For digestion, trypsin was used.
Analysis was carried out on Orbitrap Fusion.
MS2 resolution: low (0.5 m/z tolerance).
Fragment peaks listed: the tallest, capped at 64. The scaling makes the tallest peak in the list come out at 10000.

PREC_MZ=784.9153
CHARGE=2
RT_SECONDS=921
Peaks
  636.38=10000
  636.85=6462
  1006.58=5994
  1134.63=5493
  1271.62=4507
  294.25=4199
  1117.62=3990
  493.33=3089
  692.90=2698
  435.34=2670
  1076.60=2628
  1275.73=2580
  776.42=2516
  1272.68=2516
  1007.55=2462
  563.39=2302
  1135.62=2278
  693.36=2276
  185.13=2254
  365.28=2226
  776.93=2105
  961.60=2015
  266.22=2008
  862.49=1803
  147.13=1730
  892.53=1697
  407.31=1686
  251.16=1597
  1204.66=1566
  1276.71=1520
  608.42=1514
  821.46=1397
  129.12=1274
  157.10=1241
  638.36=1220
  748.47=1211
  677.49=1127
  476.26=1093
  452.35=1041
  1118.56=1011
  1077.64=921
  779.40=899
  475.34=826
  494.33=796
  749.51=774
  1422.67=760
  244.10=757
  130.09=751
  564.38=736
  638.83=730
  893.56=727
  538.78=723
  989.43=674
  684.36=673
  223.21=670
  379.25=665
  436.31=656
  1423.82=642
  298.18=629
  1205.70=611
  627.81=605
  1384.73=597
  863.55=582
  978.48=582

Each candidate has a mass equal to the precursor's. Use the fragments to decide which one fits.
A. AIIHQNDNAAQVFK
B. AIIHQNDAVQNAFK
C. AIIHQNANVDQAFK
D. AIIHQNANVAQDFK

Option: C; peptide: AIIHQNANVDQAFK.

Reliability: 99%
Peak annotations: 636.38 y_11^2; 1006.58 y_9; 1134.63 y_10; 1271.62 y_11; 294.25 y_2; 1117.62 y_10-NH3; 493.33 y_4; 692.90 y_12^2; 435.34 b_4; 1076.60 b_10; 1275.73 b_12; 1272.68 y_11 isotope; 1007.55 y_9 isotope; 563.39 b_5; 1135.62 y_10 isotope; 185.13 b_2; 365.28 y_3; 961.60 b_9; 862.49 b_8; 147.13 y_1; 892.53 y_8; 407.31 a_4; 1204.66 b_11; 1276.71 b_12 isotope; 608.42 y_5; 821.46 y_7; 129.12 y_1-H2O; 157.10 a_2; 638.36 b_12^2; 748.47 b_7; 677.49 b_6; 476.26 y_4-NH3; 1118.56 y_10-NH3 isotope; 1077.64 b_10 isotope; 475.34 y_4-H2O; 494.33 y_4 isotope; 1422.67 b_13; 564.38 b_5 isotope; 893.56 y_8 isotope; 538.78 b_10^2; 989.43 y_9-NH3; 436.31 b_4 isotope; 1423.82 b_13 isotope; 298.18 b_3; 1205.70 b_11 isotope; 1384.73 y_12; 863.55 b_8 isotope